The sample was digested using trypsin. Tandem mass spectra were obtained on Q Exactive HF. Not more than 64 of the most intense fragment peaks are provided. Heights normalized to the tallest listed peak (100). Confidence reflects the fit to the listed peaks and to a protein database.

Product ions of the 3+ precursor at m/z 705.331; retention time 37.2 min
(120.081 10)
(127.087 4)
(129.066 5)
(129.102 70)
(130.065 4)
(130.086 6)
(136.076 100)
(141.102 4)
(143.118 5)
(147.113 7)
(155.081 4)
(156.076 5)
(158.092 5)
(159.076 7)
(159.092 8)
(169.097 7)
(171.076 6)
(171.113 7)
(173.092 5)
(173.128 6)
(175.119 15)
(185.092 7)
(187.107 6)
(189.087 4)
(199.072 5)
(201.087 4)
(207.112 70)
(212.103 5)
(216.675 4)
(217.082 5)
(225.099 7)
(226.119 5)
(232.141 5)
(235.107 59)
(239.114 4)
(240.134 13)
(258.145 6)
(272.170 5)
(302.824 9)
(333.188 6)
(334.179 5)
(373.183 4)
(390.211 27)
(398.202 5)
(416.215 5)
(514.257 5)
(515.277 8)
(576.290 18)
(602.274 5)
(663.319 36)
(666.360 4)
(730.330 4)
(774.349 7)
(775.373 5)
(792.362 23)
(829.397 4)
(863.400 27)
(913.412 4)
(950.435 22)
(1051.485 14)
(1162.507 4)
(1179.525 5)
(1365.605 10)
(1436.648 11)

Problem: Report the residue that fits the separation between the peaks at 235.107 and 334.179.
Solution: That is a gap of 99.072, so it matches valine (V) (residue mass 99.068).

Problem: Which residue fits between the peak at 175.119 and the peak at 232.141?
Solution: The gap amounts to 57.022; the matching residue is glycine (G) at residue mass 57.021.

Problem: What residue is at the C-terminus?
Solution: Arginine, i.e. R.

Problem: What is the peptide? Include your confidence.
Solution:
1) YAVSEKAGEQTSAESWGTGR, 0.99

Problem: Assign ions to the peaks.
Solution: 129.066 internal AG, 136.076 Y immonium, 143.118 internal AV-CO, 158.092 y1-NH3+, 159.076 internal SA, 159.092 W immonium, 169.097 internal VS-H2O, 171.076 internal TS-H2O, 171.113 internal AV, 173.092 internal AE-CO, 175.119 y1+, 187.107 internal VS, 189.087 internal TS, 199.072 internal SE-H2O, 201.087 internal AE, 207.112 a2+, 217.082 internal SE, 232.141 y2+, 235.107 b2+, 240.134 internal EK-H2O, 258.145 internal EK, 333.188 y3+, 334.179 b3+, 373.183 y4-NH3+, 390.211 y4+, 416.215 internal SEKA, 576.290 y5+, 663.319 y6+, 774.349 y7-H2O+, 792.362 y7+, 863.400 y8+, 950.435 y9+, 1051.485 y10+, 1162.507 y11-NH3+, 1179.525 y11+, 1365.605 y13+, 1436.648 y14+

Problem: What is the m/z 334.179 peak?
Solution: The signal at m/z 334.179 corresponds to b3+, namely the first 3 residues (YAV), charge 1+.

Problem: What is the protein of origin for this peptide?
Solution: 60S ribosomal protein uL4 (An09g05180, A0A3F3R4P5, Aspergillus niger), residues 51 to 70 (not unique: other genes encoding it, 5).